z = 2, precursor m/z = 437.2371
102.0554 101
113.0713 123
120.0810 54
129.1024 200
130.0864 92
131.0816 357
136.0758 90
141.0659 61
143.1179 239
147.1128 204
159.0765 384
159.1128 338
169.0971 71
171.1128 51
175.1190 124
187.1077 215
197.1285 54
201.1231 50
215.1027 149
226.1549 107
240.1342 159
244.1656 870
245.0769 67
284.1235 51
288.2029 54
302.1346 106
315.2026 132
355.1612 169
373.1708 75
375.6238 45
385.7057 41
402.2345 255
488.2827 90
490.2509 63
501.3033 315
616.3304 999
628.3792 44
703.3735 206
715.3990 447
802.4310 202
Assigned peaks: 147.1128 = y1 +K; 244.1656 = y2 +P; 315.2026 = y3 +A; 402.2345 = y4 +S; 501.3033 = y5 +V; 616.3304 = y6 +D; 715.3990 = y7 +V; 802.4310 = y8 +S; 159.0765 = b2 +AS; 373.1708 = b4 +VD; 129.1024 = y1-H2O; 130.0864 = y1-NH3; 226.1549 = y2-H2O; 141.0659 = b2-H2O; 240.1342 = b3-H2O; 355.1612 = b4-H2O; 131.0816 = a2; 159.1128 = int. SV-CO; 169.0971 = int. AP; 187.1077 = int. SV; 215.1027 = int. VD; 284.1235 = int. SVD-H2O; 302.1346 = int. SVD
Best match: ASVDVSAPK
ID confidence: secure, 99%
PTMs: none
Chemical formula: C37H64N10O14
Error: -0.8 ppm
Organism: Homo sapiens
Observed mass: 872.460 Da

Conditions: Derived from Homo sapiens. Sample details: material: saliva; clinical group: healthy; fraction: 6. How were the ions fragmented? By HCD.